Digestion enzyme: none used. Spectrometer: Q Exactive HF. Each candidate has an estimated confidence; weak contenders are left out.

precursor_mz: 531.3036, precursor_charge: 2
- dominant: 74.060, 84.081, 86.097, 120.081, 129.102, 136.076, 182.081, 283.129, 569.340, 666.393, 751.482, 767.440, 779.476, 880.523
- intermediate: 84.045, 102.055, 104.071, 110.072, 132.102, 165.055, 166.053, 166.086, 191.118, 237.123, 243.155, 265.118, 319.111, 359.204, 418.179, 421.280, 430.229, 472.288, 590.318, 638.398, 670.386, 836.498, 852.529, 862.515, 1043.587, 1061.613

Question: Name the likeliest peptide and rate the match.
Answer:
1. TTRLPPITY, probability 99%

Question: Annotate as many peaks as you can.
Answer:
283.129 y2
779.476 b7
182.081 y1
86.097 Imm-L/I
751.482 a7
74.060 a1
666.393 b6
136.076 Imm-Y
569.340 b5
880.523 b8
472.288 b4
265.118 y2-H2O
852.529 a8
359.204 b3
862.515 b8-H2O
590.318 y5
638.398 a6
421.280 LPPI internal

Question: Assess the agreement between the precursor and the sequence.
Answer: theoretical_mz=531.3031; error=+0.9 ppm.

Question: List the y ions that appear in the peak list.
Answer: y1, y2 and y5.

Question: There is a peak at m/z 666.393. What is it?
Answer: Peak at m/z 666.393, assigned b6: the first 6 residues (TTRLPP), charge 1+.

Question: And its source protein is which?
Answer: Early growth response protein 1 (EGR1, P18146, Homo sapiens), residues 125 to 133.